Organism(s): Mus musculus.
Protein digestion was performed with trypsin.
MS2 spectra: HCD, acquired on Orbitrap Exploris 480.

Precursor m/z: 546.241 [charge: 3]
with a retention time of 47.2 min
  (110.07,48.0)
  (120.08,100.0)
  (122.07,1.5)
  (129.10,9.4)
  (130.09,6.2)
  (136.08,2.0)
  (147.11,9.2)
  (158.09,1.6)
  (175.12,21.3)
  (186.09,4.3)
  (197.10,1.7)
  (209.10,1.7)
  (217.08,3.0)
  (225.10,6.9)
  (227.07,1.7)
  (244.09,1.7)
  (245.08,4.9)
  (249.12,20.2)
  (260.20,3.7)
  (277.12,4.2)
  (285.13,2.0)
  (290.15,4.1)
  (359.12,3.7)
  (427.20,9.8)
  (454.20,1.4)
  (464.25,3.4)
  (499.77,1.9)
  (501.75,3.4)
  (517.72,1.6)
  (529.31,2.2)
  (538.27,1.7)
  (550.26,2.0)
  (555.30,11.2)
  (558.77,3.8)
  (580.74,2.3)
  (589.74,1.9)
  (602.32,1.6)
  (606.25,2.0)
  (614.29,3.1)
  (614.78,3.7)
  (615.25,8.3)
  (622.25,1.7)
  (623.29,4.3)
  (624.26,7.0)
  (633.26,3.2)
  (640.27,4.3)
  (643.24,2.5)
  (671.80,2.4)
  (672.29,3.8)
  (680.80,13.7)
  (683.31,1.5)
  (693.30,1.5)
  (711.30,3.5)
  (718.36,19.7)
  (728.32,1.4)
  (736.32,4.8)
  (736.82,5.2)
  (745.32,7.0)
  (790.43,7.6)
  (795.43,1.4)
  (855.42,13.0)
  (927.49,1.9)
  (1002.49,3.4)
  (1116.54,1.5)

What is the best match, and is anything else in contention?
FEDENFHYKHDR, probability 0.99

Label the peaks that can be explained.
m/z 175.12: y1 +R
m/z 290.15: y2 +D
m/z 427.20: y3 +H
m/z 555.30: y4 +K
m/z 718.36: y5 +Y
m/z 855.42: y6 +H
m/z 1002.49: y7 +F
m/z 501.75: y7++
m/z 1116.54: y8 +N
m/z 558.77: y8++
m/z 623.29: y9++ +E
m/z 680.80: y10++ +D
m/z 745.32: y11++ +E
m/z 277.12: b2 +FE
m/z 158.09: y1-NH3
m/z 538.27: y4-NH3
m/z 550.26: y8-NH3++
m/z 614.29: y9-H2O++
m/z 614.78: y9-NH3++
m/z 671.80: y10-H2O++
m/z 672.29: y10-NH3++
m/z 736.32: y11-H2O++
m/z 736.82: y11-NH3++
m/z 249.12: a2
m/z 217.08: internal ED-CO
m/z 227.07: internal ED-H2O
m/z 244.09: internal EN
m/z 245.08: internal ED
m/z 285.13: internal FH
m/z 359.12: internal DEN
m/z 110.07: immonium H
m/z 120.08: immonium F
m/z 136.08: immonium Y
Likely also present: HSSAAADAHGEGSSLLK [z=3] - y1 147.11, b2 225.10, y2 260.20, b5 454.20, b7 640.27, y8 790.43, y9 927.49